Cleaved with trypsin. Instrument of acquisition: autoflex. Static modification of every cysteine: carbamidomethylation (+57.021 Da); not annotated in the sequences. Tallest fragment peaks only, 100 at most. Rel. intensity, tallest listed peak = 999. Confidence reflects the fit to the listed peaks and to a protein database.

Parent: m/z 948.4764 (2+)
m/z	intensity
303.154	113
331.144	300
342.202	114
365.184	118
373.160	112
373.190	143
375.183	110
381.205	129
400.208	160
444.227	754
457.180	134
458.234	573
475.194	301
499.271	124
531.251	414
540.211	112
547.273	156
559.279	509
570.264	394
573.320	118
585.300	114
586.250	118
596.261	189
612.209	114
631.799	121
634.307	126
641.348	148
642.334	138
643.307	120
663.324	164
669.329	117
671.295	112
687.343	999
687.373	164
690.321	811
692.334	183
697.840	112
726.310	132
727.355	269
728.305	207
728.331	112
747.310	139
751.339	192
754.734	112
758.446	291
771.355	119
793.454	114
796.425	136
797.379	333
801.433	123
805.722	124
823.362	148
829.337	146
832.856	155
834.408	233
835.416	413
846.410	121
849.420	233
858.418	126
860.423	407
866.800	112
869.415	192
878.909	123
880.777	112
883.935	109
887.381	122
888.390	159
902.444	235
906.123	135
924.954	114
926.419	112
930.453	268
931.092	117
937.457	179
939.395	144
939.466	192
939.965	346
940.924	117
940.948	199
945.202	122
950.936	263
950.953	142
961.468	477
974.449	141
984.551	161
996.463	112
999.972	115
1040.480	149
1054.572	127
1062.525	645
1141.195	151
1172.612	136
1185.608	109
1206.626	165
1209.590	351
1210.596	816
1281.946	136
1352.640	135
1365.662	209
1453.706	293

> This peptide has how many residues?
The peptide has 19 residues.

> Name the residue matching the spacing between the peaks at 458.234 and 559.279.
The gap equals 101.045 and corresponds to threonine (T), which has a residue mass of 101.048.

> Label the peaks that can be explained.
331.14 is b4; 373.19 is AGML internal; 444.23 is b5; 458.23 is y4; 531.25 is b6; 559.28 is y5; 570.26 is b7-H2O; 669.33 is b8-H2O; 687.34 is b8; 690.32 is y6; 834.41 is b9; 860.42 is y8; 939.47 is parent-H2O++; 939.97 is parent-NH3++; 961.47 is y9; 1062.53 is y10; 1206.63 is b13; 1209.59 is y11; 1365.66 is y13

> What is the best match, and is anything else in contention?
1) AAGMLSGVFTTGIMTPGER | 99%

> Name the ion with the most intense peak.
The peak at m/z 687.343 comes from b8, that is, the first 8 residues (AAGMLSGV), charge 1+.

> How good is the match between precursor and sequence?
Compared with the calculated m/z (948.4713), the error amounts to +5.3 ppm.

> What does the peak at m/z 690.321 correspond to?
That's y6 at m/z 690.321, in other words the last 6 residues (MTPGER), charge 1+.